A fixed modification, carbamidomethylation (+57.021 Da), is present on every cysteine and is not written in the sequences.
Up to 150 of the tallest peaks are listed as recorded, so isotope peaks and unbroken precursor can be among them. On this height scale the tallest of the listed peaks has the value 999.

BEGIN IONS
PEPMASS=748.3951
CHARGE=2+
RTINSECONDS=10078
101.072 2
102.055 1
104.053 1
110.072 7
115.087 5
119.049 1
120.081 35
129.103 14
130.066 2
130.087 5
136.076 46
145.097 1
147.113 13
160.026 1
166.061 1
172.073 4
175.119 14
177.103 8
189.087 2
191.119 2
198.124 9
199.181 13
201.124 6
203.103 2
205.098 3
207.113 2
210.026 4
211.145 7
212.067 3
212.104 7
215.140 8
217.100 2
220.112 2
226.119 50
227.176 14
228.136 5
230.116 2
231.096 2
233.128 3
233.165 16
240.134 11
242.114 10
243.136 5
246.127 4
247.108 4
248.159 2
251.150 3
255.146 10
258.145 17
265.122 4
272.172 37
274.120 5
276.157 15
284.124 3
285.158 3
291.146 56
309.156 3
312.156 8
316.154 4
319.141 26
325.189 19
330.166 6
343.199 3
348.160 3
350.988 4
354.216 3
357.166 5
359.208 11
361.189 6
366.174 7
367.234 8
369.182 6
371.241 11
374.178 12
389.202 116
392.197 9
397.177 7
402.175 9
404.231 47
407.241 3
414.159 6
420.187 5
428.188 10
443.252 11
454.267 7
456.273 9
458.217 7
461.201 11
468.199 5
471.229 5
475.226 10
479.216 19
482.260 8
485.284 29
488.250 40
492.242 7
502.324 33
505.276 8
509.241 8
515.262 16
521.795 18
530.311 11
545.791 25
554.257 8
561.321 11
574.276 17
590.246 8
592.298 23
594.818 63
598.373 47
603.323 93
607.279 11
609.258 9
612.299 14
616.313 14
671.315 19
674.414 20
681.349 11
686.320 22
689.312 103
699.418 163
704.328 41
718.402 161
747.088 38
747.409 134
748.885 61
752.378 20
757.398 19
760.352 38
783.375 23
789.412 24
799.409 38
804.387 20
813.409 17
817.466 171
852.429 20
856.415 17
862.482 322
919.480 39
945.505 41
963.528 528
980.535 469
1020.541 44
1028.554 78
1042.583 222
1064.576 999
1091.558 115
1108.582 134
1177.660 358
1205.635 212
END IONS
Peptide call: GGGFLTTYTLNVPR - 0.90
Elemental formula: C68H106N18O20
Monoisotopic mass: 1494.7831 Da
Mass error: -5.0 ppm
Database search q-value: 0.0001
Organism: Toxoplasma gondii
Measured neutral mass: 1494.776 Da
Fragment assignments:
1064.58 y9
963.53 y8
1177.66 y10
862.48 y7
699.42 y6
291.15 a4
598.37 y5
136.08 immonium Y
272.17 y2
120.08 immonium F
485.28 y4
319.14 b4
515.26 b6-18
175.12 y1
616.31 b7-18
371.24 y3
255.15 y2-17
215.14 int. LT
177.10 int. GF-28
228.14 int. LN
172.07 b3
354.22 y3-17
205.10 int. GF
203.10 int. TT
Probably co-isolated: AGYPQYVSEILEK, 2+, precursor 748.89. Ions: y1 147.11, y2 276.16, y4 502.32, y6 718.40, y7 817.47, y8 980.54

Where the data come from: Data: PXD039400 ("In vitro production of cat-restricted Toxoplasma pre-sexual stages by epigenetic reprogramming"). Species listed for the study: Homo sapiens and Toxoplasma gondii RH. Conditions of this sample: strain: RH AP2XII-1 mAID / AP2XI-2 mAID; material: infected human foreskin fibroblast cells; genotype: AP2XII-1 and AP2XI-2 conditional double knockdown (auxin-inducible degron); treatment: indole-3-acetic acid (AP2 depletion); time: 48 h; medium: DMEM with 10% fetal bovine serum. Cleaved with trypsin. Which instrument? Q Exactive HF.